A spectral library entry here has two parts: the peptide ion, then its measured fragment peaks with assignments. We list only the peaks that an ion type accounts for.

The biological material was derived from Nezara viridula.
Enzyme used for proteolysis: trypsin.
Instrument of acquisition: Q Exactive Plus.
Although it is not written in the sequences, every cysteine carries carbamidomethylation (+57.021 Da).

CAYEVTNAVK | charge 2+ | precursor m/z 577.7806
84.081  35 = K-NH3 immonium
129.102  100 = y1-H2O
130.086  27 = y1-NH3
133.043  35 = a1
136.076  48 = Y immonium
147.112  51 = y1
204.080  97 = a2
232.075  50 = b2
246.181  11 = y2
258.144  7 = y5-NH3^2
386.203  8 = int VTNA
395.137  10 = b3
532.306  27 = y5
631.376  28 = y6
760.415  32 = y7
923.480  58 = y8
994.515  9 = y9
Estimated confidence: near certain, 99%

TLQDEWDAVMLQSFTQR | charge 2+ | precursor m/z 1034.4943
175.118  20 = y1
187.144  23 = a2
215.138  17 = b2
244.092  18 = int QD
303.175  6 = y2
373.134  21 = int QDE
404.222  21 = y3
458.222  5 = b4
551.292  10 = y4
569.259  6 = b5-H2O
587.262  10 = b5
638.327  44 = y5
766.380  34 = y6
879.469  40 = y7
941.381  6 = b8-H2O
1010.507  100 = y8
1058.463  7 = b9
1109.573  46 = y9
1180.623  39 = y10
1295.631  49 = y11
1481.716  37 = y12
1610.771  9 = y13
1725.791  25 = y14
Estimated confidence: near certain, 99%